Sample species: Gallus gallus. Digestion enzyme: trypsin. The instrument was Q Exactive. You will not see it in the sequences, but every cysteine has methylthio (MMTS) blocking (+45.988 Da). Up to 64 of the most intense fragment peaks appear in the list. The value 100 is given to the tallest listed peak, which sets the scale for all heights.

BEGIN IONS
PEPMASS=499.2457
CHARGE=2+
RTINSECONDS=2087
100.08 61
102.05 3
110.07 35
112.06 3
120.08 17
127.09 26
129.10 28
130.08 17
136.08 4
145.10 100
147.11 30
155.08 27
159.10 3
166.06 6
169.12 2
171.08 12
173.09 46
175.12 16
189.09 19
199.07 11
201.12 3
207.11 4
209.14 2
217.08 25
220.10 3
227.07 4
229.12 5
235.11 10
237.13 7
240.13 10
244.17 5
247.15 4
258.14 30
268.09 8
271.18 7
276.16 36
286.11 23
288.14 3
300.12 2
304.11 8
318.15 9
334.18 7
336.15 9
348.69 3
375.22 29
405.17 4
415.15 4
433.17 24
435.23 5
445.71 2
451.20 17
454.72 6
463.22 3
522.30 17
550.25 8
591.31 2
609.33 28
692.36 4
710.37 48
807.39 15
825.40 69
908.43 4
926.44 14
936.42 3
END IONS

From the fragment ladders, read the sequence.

The precursor is at m/z 499.2457, its charge is 2+, and its neutral mass is 996.477 Da.

y ions in order from the C-terminus, measured from water plus a proton (19.018):
y1 147.11: +128.09 = K
y2 276.16: +129.05 = E
y3 375.22: +99.06 = V
y4 522.30: +147.08 = F
y5 609.33: +87.03 = S
y6 710.37: +101.04 = T
y7 825.40: +115.03 = D
y8 926.44: +101.04 = T
From: last y ion; to: whole peptide (MH+); difference: 71.04 = A

The peptide that matches is ATDTSFVEK, with a calculated mass of 996.476 Da.

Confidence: high
Fragment annotation: 147.11 [y1 +K] | 276.16 [y2 +E] | 375.22 [y3 +V] | 522.30 [y4 +F] | 609.33 [y5 +S] | 710.37 [y6 +T] | 825.40 [y7 +D] | 926.44 [y8 +T] | 173.09 [b2 +AT] | 258.14 [y2-H2O] | 591.31 [y5-H2O] | 692.36 [y6-H2O] | 807.39 [y7-H2O] | 908.43 [y8-H2O] | 454.72 [y8-H2O++] | 155.08 [b2-H2O] | 145.10 [a2] | 171.08 [internal TS-H2O] | 189.09 [internal TS] | 199.07 [internal TD-H2O] | 201.12 [internal VE-CO] | 207.11 [internal SF-CO] | 217.08 [internal TD] | 229.12 [internal VE] | 235.11 [internal SF] | 247.15 [internal FV] | 304.11 [internal DTS] | 318.15 [internal TSF-H2O] | 334.18 [internal SFV] | 336.15 [internal TSF] | 463.22 [internal SFVE] | 102.05 [immonium E] | 120.08 [immonium F]